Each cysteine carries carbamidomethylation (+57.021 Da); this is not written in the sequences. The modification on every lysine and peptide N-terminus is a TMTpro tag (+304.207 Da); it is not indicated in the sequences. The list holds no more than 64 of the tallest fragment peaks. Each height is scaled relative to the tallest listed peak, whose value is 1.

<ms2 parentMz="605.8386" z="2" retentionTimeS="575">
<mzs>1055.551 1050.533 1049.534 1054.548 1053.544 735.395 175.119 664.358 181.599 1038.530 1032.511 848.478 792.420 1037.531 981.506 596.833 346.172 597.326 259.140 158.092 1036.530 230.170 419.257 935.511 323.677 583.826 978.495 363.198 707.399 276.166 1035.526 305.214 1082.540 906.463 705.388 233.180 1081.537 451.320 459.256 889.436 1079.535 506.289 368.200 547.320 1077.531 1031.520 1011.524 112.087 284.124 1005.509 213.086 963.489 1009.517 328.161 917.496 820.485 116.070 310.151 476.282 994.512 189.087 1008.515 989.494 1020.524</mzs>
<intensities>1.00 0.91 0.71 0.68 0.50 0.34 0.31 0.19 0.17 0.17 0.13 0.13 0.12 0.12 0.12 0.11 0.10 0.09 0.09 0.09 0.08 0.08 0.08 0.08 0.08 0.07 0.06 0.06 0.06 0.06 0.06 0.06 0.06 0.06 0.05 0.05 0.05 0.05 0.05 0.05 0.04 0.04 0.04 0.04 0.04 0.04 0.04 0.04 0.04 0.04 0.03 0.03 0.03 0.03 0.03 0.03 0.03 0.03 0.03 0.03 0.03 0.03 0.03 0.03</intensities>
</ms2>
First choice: NSTGALSTR
Estimated probability: 0.99
Modifications: only the fixed ones; Elemental formula: C43[13C]7H88N14[15N]2O18; Calculated mass: 1209.6638 Da; Precursor mass error: -1.0 ppm; Explained intensity: 28%; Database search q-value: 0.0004; Organism: Mus musculus; Measured neutral mass: 1209.663 Da; Stretches of unproven order: T3-G4
Annotation: y1 +R 175.119 | y2 +T 276.166 | y3 +S 363.198 | y4 +L 476.282 | y5 +A 547.320 | y7 +TG 705.388 | y8 +S 792.420 | b1 +N 419.257 | b2 +S 506.289 | b4 +TG 664.358 | b5 +A 735.395 | b6 +L 848.478 | b7 +S 935.511 | y1-17 158.092 | y2-17 259.140 | y3-17 346.172 | y4-17 459.256 | b7-18 917.496 | a5 707.399 | a6 820.485 | precursor-18(2+) 596.833 | precursor-17(2+) 597.326 | imm R-17 112.087 | tag ion 305.214

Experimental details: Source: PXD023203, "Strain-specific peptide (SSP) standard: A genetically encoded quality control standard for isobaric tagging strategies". Sample organism: Mus musculus. Sample conditions: material: liver; mixed channels: liver from 8 mouse strains (129S1/SvImJ, A/J, C57BL/6J, CAST/EiJ, NOD/ShiLtJ, NZO/HlLtJ, PWK/PhJ, WSB/EiJ). Proteolytic enzyme: trypsin. Precursors were fragmented using HCD; instrument: Orbitrap Eclipse.